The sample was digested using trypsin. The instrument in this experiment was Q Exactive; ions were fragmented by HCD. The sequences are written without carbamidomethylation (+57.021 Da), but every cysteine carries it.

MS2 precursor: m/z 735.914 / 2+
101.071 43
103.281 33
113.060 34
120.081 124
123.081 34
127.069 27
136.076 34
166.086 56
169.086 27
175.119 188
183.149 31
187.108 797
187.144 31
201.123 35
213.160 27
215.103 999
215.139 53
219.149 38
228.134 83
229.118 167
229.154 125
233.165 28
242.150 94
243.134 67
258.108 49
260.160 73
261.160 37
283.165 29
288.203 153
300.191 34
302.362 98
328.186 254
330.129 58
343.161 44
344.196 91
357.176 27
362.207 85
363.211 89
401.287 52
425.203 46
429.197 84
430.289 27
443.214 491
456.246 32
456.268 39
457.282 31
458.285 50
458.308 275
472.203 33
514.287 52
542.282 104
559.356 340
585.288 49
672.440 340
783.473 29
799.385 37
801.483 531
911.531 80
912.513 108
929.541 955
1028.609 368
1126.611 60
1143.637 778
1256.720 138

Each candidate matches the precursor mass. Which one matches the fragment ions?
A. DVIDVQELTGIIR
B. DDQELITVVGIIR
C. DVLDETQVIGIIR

DVIDVQELTGIIR, labeled A. In terms of matched b and y ions, the counts are 16 for A, 4 for B and 10 for C.

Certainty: 99%
Fragment assignments:
101.071,immonium Q
175.119,y1
187.108,a2
187.144,int LT-CO
201.123,int ID-CO
213.160,int VI
215.103,b2
215.139,int LT
228.134,int VQ
229.118,int ID
243.134,int EL
258.108,int QE
288.203,y2
300.191,a3
328.186,b3
343.161,int DVQ
357.176,int VQE
401.287,y3
425.203,b4-H2O
443.214,b4
456.246,int IDVQ
456.268,y8-H2O²⁺
458.308,y4
472.203,int DVQE
514.287,a5
542.282,b5
559.356,y5
672.440,y6
783.473,y7-H2O
799.385,b7
801.483,y7
911.531,y8-H2O
912.513,y8-NH3
929.541,y8
1028.609,y9
1126.611,y10-NH3
1143.637,y10
1256.720,y11